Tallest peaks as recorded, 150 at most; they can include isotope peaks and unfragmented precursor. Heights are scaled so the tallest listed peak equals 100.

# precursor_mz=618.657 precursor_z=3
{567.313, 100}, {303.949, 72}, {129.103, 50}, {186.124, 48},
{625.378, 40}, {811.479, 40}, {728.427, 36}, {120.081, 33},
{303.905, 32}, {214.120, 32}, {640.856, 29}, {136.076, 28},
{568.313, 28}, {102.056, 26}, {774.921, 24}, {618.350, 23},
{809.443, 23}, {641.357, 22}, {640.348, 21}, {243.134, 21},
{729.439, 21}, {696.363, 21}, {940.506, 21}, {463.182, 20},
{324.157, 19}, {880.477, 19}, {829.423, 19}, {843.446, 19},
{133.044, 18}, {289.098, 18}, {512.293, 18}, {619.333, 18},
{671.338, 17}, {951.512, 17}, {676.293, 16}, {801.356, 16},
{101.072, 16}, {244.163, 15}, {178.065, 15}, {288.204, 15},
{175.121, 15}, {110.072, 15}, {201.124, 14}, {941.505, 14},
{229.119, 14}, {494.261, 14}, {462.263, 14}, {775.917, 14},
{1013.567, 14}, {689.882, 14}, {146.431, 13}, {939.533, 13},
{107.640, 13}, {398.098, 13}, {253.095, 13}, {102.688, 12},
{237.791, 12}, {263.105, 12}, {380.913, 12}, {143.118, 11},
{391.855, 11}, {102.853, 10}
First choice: C[Carbamidomethyl]QQALAELESVLSHLR
Confidence in the match: 0.99
Protein match: MAD2L1-binding protein (Mad2l1bp, Q9DCX1)
Residues: 126-141
Precursor neutral mass: 1852.949 Da
Stretches of unproven order: C1-Q2, Q3-E7, L8-E9, S10-V11, S13-H14
Identified fragments:
imm Q 101.072
imm E 102.056
imm H 110.072
a1 133.044
y1 175.121
y2 288.204
b2 289.098
y4 512.293
y5 625.378
y14-NH3++ 774.921
b7 801.356
y7 811.479

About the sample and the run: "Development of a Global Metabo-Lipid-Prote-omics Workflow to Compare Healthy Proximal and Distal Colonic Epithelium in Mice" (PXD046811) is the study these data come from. Sample source (organism): Mus musculus. The sample: genotype: wild type; health: healthy. Cleaved with trypsin. Precursors were fragmented using HCD; instrument: Q Exactive HF-X.